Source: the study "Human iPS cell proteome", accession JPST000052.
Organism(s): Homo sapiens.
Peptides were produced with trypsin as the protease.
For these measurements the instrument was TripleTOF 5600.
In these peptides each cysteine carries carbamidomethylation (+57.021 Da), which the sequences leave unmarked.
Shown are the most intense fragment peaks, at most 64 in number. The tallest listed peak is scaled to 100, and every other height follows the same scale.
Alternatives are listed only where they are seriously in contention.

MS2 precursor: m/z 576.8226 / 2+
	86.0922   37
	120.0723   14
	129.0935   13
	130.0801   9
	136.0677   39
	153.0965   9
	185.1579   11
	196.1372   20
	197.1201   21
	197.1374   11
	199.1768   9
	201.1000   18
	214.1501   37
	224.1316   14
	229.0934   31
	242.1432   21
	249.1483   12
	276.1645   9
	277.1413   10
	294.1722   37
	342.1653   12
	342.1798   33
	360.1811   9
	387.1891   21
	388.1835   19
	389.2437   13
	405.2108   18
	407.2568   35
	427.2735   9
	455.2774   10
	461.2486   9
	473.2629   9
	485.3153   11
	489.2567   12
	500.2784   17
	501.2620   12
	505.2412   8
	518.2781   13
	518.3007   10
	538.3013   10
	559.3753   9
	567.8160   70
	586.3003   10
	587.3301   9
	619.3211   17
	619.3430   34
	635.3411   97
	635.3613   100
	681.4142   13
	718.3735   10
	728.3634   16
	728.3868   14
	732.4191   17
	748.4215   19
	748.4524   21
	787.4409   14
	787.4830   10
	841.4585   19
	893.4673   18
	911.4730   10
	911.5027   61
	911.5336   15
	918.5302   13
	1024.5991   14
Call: QLYLPMLFK
Reliability: confident
Modified residues: none | Theoretical neutral mass: 1151.6413 Da | Cleavages seen: 5 of 8 | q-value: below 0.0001 | Organism: Homo sapiens
Assigned peaks:
- 635.3613: y5
- 567.8160: prec-H2O^2
- 911.5027: y7
- 748.4524: y6
- 841.4585: b7-H2O
- 388.1835: b3-NH3
- 405.2108: b3
- 500.2784: b4-H2O
- 728.3868: b6-H2O
- 1024.5991: y8
- 501.2620: b4-NH3
- 489.2567: PMLF internal
- 518.3007: b4
- 538.3013: y4